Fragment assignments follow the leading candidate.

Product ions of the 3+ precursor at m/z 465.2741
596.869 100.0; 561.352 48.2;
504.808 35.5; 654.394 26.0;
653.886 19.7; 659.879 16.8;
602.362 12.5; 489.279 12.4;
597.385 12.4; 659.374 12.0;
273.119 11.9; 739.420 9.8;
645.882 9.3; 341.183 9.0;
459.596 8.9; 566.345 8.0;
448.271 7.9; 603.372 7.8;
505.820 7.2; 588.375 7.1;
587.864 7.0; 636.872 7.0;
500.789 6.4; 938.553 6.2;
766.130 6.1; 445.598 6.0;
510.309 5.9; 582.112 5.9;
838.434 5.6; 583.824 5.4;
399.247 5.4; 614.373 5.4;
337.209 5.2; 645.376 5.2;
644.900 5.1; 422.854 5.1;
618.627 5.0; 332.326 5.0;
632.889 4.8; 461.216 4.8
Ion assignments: b3 273.119 | y8(2+) 448.271 | prec-NH3(3+) 459.596 | y5 489.279 | y9(2+) 504.808 | y10(2+) 561.352 | y11-H2O(2+) 587.864 | y11(2+) 596.869 | y6 602.362 | y12-NH3(2+) 645.376 | y12(2+) 653.886 | b12(2+) 659.879 | y7 739.420
Best hit: SNAILRHLGRSLG
Conf.: very high
Modified residues: none; Calculated monoisotopic mass: 1392.7950 Da; Bond coverage: 9 of 12; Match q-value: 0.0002

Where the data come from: The sample was obtained from Mus musculus. The sample: material: liver; extract: endogenous peptide extract. No protease was used to prepare these peptides. The measurements were made on timsTOF HT.